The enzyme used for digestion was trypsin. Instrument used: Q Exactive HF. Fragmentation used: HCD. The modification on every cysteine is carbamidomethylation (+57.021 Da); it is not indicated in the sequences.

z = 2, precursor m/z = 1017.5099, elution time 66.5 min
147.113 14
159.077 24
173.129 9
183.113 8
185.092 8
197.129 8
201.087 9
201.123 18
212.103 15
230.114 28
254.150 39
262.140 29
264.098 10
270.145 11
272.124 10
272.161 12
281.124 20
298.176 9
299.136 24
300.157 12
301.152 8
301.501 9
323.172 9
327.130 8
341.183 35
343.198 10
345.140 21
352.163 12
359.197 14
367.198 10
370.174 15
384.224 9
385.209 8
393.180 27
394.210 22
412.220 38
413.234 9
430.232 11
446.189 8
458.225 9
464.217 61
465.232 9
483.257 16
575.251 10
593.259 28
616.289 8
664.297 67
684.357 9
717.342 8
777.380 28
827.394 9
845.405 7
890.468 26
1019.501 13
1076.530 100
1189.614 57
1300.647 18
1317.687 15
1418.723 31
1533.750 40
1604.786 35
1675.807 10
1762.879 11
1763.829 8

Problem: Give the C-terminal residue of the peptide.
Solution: K, that is, lysine.

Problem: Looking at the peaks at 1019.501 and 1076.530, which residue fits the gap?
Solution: Gap of 57.029 observed, consistent with residue mass 57.021 for glycine (G).

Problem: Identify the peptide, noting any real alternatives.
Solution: ASISAADTQIGELIAEAMDK (high)

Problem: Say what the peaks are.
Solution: y1 (147.11); y2 (262.14); y3 (393.18); y4 (464.22); y5 (593.26); y6 (664.30); y7 (777.38); y8 (890.47); y9 (1019.50); y10 (1076.53); y11 (1189.61); y12 (1317.69); y13 (1418.72); y14 (1533.75); y15 (1604.79); y16 (1675.81); b2 (159.08); b3 (272.16); b4 (359.20); b5 (430.23); b7 (616.29); b8 (717.34); b9 (845.41); y5-H2O (575.25); y12-NH3 (1300.65); b3-H2O (254.15); b4-H2O (341.18); b5-H2O (412.22); b6-H2O (483.26); b9-H2O (827.39); internal SI-CO (173.13); internal SI-H2O (183.11); internal AE (201.09); internal SI (201.12); internal TQ-H2O (212.10); internal TQ (230.11); internal AEA (272.12); internal IGE (300.16); internal DTQ-H2O (327.13); internal TQI (343.20); internal DTQ (345.14); internal IAEA (385.21); internal DTQI (458.23)

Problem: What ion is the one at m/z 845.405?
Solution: The identity of the m/z 845.405 peak is b9: the first 9 residues (ASISAADTQ), charge 1+.

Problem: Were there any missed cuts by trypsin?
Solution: There are none.

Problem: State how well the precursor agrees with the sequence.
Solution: Calc. m/z 1017.5066, error +3.2 ppm.

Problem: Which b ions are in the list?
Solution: b2, b3, b4, b5, b7, b8 and b9.